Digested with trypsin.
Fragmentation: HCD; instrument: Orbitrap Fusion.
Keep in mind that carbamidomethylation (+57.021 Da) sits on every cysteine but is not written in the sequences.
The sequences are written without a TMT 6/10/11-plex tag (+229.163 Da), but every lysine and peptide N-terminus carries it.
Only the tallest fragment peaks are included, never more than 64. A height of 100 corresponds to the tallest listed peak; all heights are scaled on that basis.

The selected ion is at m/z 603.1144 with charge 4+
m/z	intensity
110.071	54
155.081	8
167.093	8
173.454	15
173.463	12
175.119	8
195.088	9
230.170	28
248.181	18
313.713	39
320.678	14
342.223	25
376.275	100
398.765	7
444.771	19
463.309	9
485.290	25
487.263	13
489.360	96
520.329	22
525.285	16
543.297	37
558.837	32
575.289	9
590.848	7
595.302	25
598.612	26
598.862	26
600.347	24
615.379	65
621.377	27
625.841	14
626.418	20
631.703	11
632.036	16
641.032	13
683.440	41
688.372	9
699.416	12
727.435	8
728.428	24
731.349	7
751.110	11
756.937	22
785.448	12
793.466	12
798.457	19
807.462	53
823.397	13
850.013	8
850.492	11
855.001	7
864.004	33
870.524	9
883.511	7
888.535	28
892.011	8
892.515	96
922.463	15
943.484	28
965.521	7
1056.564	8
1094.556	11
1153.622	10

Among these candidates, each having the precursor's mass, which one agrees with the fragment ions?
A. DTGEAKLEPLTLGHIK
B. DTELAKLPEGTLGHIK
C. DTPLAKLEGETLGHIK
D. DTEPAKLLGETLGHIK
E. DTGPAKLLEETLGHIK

Result: B, DTELAKLPEGTLGHIK. How many b and y ions does each candidate match? 12 for A, 18 for B, 13 for C, 14 for D and 12 for E.

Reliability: secure
Peaks accounted for:
376.275 y1
892.515 b13^2+
489.360 y2
615.379 b7^2+
110.071 H immonium
807.462 b11^2+
683.440 y4
313.713 y3^2+
864.004 b12^2+
558.837 b6^2+
230.170 tag ion
598.862 p-NH3^4+
598.612 p-H2O^4+
342.223 y4^2+
728.428 b9^2+
756.937 b10^2+
626.418 y3
798.457 b11-H2O^2+
641.032 b14^3+
688.372 b4
575.289 b3
195.088 int GH
167.093 int GH-CO
590.848 y9^2+
883.511 b13-H2O^2+
855.001 b12-H2O^2+
398.765 y5^2+